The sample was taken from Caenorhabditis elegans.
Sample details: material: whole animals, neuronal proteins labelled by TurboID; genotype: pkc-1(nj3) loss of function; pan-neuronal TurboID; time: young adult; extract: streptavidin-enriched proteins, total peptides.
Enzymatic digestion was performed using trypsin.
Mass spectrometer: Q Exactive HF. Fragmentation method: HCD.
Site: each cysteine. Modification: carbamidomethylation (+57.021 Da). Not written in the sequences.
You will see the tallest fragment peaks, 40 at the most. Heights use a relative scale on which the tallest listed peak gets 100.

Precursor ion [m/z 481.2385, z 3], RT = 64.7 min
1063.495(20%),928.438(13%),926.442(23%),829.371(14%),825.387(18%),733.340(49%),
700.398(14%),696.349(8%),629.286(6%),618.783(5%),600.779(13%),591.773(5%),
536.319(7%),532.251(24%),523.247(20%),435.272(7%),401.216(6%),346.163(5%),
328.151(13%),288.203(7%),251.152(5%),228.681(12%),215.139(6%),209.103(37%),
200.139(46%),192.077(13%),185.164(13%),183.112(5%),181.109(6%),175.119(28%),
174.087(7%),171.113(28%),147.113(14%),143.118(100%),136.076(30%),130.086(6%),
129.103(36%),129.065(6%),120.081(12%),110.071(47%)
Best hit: AVAHHTECTFIR
Confidence in the match: 99%
PTMs: only the fixed ones | Molecular formula: C62H96N20O18S | Theoretical neutral mass: 1440.6932 Da | Mass error: +0.3 ppm
Labelled peaks: y1 +R = 175.12; y2 +I = 288.20; y3 +F = 435.27; y4 +T = 536.32; y5 +C = 696.35; y6 +E = 825.39; y7 +T = 926.44; y8 +H = 1063.50; y8^2+ = 532.25; y9^2+ +H = 600.78; b2 +AV = 171.11; y8-H2O^2+ = 523.25; y9-H2O^2+ = 591.77; a2 = 143.12; internal AH-CO = 181.11; internal AH = 209.10; internal AHH = 346.16; Imm-H = 110.07; Imm-F = 120.08